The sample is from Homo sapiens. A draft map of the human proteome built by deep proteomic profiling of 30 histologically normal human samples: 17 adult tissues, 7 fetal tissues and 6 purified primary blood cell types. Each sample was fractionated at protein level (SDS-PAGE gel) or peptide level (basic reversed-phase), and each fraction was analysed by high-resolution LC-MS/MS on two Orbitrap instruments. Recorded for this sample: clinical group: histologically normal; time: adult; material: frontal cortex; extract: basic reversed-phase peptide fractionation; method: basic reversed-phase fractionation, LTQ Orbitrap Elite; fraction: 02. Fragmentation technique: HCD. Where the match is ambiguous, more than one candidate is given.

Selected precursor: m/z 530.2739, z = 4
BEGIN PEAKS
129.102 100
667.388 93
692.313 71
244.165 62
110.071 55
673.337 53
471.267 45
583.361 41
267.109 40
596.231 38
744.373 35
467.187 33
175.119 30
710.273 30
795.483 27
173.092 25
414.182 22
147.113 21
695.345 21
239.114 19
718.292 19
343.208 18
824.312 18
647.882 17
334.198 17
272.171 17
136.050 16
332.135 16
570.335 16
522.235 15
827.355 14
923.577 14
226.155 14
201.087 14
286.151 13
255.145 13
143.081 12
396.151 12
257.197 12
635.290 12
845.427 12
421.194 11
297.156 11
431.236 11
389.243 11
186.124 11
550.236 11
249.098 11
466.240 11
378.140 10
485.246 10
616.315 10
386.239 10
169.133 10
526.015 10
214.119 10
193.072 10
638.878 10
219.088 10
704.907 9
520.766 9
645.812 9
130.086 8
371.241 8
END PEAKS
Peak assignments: 110.071 = imm(H); 173.092 = int EA-28; 175.119 = y(1); 186.124 = int GK; 201.087 = int EA; 226.155 = int KP; 239.114 = a(2); 249.098 = b(2)-18; 255.145 = y(2)-17; 257.197 = int KK; 267.109 = b(2); 272.171 = y(2); 297.156 = int QAP; 334.198 = y(6)^2; 343.208 = y(3); 371.241 = int GGKK; 378.140 = b(3)-18; 389.243 = y(11)^3; 396.151 = b(3); 467.187 = b(4); 471.267 = y(4); 526.015 = parent-17^4; 570.335 = y(5); 583.361 = y(11)^2; 596.231 = b(5); 638.878 = y(12)-18^2; 647.882 = y(12)^2; 667.388 = y(6); 704.907 = y(13)^2; 710.273 = b(6); 795.483 = y(7); 824.312 = b(7); 923.577 = y(8)
Sequence: HEEAENNEGGKKKPVQAPR (almost certain)
Modified residues: none; Calculated monoisotopic mass: 2117.0614 Da; Explained intensity: 53%; Protein: Solute carrier family 12 member 5 (SLC12A5, Q9H2X9); Location: 101-119; Protein's organism: Homo sapiens; Measured neutral mass: 2117.066 Da; Residues the ladder does not order: H1-E2, G9-K11